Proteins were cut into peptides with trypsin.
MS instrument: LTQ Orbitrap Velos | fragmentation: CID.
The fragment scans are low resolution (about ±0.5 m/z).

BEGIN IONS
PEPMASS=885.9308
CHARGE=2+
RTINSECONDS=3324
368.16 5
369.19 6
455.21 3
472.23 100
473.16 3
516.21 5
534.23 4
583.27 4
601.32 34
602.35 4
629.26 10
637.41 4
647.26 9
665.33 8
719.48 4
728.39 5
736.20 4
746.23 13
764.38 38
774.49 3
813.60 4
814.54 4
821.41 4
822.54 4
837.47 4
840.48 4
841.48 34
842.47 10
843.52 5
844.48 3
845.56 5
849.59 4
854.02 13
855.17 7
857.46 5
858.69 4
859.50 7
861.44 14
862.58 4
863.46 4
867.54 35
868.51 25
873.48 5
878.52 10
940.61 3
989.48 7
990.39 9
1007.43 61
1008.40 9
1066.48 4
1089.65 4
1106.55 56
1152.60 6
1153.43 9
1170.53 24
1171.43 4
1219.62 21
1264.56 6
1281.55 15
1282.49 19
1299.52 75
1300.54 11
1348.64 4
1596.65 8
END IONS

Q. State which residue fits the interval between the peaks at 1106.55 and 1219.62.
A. The gap amounts to 113.07; the matching residue is leucine or isoleucine (L/I) at residue mass 113.08.

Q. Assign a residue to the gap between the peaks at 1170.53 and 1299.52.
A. Observed difference: 128.99. Matching residue: glutamate (E). Residue mass: 129.04.

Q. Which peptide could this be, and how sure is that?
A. GYTTEIVENYEPSLR
Est. probability: 0.99

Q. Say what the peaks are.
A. 472.23 = y4 | 601.32 = y5 | 878.52 = y7 | 1007.43 = y8 | 1106.55 = y9 | 1219.62 = y10 | 1348.64 = y11 | 857.46 = y14 2+ | 665.33 = b6 | 1170.53 = b10 | 1299.52 = b11 | 1596.65 = b14 | 455.21 = y4-NH3 | 583.27 = y5-H2O | 861.44 = y7-NH3 | 534.23 = b5-H2O | 647.26 = b6-H2O | 990.39 = b9-NH3 | 1152.60 = b10-H2O | 1153.43 = b10-NH3 | 1281.55 = b11-H2O | 1282.49 = b11-NH3 | 637.41 = a6 | 746.23 = b7-H2O or y6-H2O | 764.38 = y6 or b7 | 473.16 = y4 M+1 | 602.35 = y5 M+1 | 862.58 = y7-NH3 M+1 | 1008.40 = y8 M+1 | 1171.43 = b10 M+1 | 1300.54 = b11 M+1

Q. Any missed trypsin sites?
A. The peptide contains none.

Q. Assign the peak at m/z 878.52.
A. mz=878.52; ion=y7; description=the last 7 residues (NYEPSLR), charge 1+